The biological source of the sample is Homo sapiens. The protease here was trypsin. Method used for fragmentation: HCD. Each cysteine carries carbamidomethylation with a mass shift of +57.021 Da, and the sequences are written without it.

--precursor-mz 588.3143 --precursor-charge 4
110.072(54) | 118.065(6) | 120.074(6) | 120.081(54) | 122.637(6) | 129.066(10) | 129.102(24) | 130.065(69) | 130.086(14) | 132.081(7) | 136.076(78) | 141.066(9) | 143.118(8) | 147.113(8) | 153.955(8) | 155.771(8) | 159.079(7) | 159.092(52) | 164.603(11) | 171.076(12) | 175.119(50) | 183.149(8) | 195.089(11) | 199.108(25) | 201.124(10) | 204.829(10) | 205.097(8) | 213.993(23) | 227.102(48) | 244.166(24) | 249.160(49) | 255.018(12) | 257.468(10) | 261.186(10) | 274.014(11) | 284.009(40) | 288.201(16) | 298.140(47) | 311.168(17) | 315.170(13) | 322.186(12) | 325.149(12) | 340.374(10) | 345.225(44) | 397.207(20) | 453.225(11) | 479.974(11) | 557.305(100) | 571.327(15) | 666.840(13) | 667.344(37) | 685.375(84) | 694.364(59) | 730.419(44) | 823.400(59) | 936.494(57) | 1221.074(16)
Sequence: [+42.0106]-GYVKAGLWTPEAVIEHPDAVR
Probability: 0.90
Molecular formula: C108H164N28O31; Calculated mass: 2349.2117 Da; Cleavages seen: 6 of 20; Organism: Homo sapiens; Precursor neutral mass: 2349.228 Da
Labelled peaks:
110.072(54) <imm. H> | 118.065(6) <n/a> | 120.074(6) <n/a> | 120.081(54) <n/a> | 122.637(6) <n/a> | 129.066(10) <n/a> | 129.102(24) <n/a> | 130.065(69) <n/a> | 130.086(14) <n/a> | 132.081(7) <n/a> | 136.076(78) <imm. Y> | 141.066(9) <n/a> | 143.118(8) <n/a> | 147.113(8) <n/a> | 153.955(8) <n/a> | 155.771(8) <n/a> | 159.079(7) <n/a> | 159.092(52) <imm. W> | 164.603(11) <y(3)-NH3++> | 171.076(12) <n/a> | 175.119(50) <y(1)> | 183.149(8) <n/a> | 195.089(11) <n/a> | 199.108(25) <n/a> | 201.124(10) <n/a> | 204.829(10) <n/a> | 205.097(8) <n/a> | 213.993(23) <n/a> | 227.102(48) <n/a> | 244.166(24) <n/a> | 249.160(49) <n/a> | 255.018(12) <n/a> | 257.468(10) <n/a> | 261.186(10) <n/a> | 274.014(11) <n/a> | 284.009(40) <n/a> | 288.201(16) <n/a> | 298.140(47) <int PEA> | 311.168(17) <n/a> | 315.170(13) <n/a> | 322.186(12) <n/a> | 325.149(12) <n/a> | 340.374(10) <n/a> | 345.225(44) <y(3)> | 397.207(20) <int PEAV> | 453.225(11) <n/a> | 479.974(11) <n/a> | 557.305(100) <y(5)> | 571.327(15) <n/a> | 666.840(13) <n/a> | 667.344(37) <n/a> | 685.375(84) <n/a> | 694.364(59) <y(6)> | 730.419(44) <n/a> | 823.400(59) <y(7)> | 936.494(57) <y(8)> | 1221.074(16) <n/a>